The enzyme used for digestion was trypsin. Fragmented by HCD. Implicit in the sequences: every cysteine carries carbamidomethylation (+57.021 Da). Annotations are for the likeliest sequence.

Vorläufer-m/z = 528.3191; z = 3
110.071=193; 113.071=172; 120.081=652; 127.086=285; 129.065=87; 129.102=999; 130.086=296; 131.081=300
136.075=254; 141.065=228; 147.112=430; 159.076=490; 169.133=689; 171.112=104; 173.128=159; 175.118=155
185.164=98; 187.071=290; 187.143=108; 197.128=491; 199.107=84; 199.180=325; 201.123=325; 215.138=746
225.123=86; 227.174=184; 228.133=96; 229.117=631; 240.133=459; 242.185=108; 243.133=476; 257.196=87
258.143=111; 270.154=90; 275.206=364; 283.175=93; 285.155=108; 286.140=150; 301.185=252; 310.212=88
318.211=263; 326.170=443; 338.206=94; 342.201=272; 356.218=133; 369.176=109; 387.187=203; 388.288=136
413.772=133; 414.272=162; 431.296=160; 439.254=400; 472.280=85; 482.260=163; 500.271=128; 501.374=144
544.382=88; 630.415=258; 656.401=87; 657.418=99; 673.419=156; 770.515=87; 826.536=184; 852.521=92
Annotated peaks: none
Sequences that fit: no reliable match